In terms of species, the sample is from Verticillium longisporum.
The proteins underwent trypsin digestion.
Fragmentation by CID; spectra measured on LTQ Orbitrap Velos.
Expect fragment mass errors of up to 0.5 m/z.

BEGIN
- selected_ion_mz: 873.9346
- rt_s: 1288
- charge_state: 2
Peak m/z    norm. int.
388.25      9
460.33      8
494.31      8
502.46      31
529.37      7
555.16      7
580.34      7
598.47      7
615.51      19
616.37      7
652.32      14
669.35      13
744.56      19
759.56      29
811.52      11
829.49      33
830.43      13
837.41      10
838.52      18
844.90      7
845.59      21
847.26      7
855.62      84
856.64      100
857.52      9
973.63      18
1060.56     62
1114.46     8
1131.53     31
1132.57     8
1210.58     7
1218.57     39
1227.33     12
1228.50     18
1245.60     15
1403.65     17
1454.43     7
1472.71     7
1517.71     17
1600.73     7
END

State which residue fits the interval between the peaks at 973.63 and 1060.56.
The step is 86.93; serine (S) has residue mass 87.03 and matches it.

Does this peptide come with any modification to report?
No modification to report.

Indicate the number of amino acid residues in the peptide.
16 residues.

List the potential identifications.
TQNGQSASQTEINLQK (firm, 99%)

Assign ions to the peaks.
y9 = 1060.56; y11 = 1218.57; y10 = 1131.53; y4 = 502.46; y14^2 = 759.56; y7 = 845.59; y6 = 744.56; y5 = 615.51; y8 = 973.63; b12-NH3 = 1228.50; y14 = 1517.71; y13 = 1403.65; b12 = 1245.60; b7-H2O = 669.35; y3 = 388.25; b11-H2O = 1114.46; b14 = 1472.71; b15 = 1600.73; b5 = 529.37

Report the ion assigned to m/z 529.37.
The peak at m/z 529.37 is assigned to b5, which represents the first 5 residues (TQNGQ), charge 1+.